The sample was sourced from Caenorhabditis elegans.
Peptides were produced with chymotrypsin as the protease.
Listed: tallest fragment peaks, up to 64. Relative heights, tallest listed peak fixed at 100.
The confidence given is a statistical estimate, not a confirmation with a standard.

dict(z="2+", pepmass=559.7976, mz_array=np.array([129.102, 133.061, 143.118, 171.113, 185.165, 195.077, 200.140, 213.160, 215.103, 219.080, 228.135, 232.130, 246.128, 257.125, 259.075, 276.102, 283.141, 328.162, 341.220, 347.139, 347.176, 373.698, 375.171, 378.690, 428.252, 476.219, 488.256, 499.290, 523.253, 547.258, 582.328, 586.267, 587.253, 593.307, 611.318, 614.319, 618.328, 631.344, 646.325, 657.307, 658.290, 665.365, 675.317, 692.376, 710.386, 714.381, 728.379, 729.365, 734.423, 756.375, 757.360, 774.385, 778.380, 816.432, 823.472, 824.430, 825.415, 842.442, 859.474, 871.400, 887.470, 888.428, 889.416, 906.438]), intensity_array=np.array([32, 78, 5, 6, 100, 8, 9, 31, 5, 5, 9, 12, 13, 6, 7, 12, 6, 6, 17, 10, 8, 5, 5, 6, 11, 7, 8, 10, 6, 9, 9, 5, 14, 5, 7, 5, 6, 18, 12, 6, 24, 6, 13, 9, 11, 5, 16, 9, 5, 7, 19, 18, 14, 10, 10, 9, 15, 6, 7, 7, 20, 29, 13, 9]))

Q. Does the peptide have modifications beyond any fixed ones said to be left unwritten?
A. Yes. Modification entry: oxidation on M4.

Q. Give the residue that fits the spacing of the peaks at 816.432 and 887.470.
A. gap=71.038; residue=alanine (A); residue mass=71.037

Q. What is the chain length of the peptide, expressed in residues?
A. 10 residues in total.

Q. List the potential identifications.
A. IVQM[+15.9949]AKEAVN (firm)

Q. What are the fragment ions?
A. 185.17: a2; 133.06: y1; 213.16: b2; 888.43: y8-H2O; 887.47: b8; 631.34: y6; 341.22: b3; 778.38: y7; 889.42: y8-NH3; 232.13: y2; 276.10: int. QM[+15.9949]; 428.25: int. KEAV; 347.14: int. QM[+15.9949]A; 823.47: b8-CH4SO; 816.43: b7; 906.44: y8; 228.14: int. VQ; 200.14: int. AK; 488.26: b4; 347.18: int. M[+15.9949]AK; 859.47: a8; 476.22: int. M[+15.9949]AKE; 171.11: int. AV; 842.44: y8-CH4SO; 215.10: y2-NH3; 143.12: int. AV-CO; 614.32: y6-NH3; 714.38: y7-CH4SO; 219.08: int. M[+15.9949]A; 375.17: int. VQM[+15.9949]

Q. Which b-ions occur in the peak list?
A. b2, b3, b4, b7 and b8.